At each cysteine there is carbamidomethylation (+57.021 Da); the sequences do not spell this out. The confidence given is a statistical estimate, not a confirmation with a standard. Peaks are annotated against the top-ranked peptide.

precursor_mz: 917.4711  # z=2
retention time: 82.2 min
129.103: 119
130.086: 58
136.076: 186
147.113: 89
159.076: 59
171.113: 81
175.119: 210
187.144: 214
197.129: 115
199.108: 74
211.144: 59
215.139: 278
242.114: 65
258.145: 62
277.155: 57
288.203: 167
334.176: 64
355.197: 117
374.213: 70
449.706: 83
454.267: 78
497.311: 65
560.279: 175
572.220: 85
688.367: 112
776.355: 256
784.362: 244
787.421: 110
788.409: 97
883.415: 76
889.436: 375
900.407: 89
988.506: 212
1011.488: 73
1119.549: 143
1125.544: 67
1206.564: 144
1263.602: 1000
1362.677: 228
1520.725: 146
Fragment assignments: 159.076 (internal-SA), 171.113 (internal-AV), 175.119 (y1), 187.144 (a2), 197.129 (b2-H2O), 215.139 (b2), 258.145 (internal-VSA), 374.213 (y3), 454.267 (b5-H2O), 560.279 (y5), 776.355 (y7), 889.436 (y8), 988.506 (y9), 1119.549 (y10), 1206.564 (y11), 1263.602 (y12), 1362.677 (y13), 1520.725 (y15)
First choice: TLVSAVGSMVLSEGEAQR
P(correct): 99%
Close rivals: n/a
Elemental formula: C76H132N22O28S | Mass error: -1.4 ppm | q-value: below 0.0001 | Precursor neutral mass: 1832.928 Da

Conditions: Origin (species): Ovis aries. Sample conditions: material: primary lymphatic muscle cells (cultured); medium: DMEM high glucose with 10% fetal bovine serum; pooling: cells pooled from three sheep by leg of origin. The enzyme used for digestion was trypsin. Analysis was carried out on Q Exactive.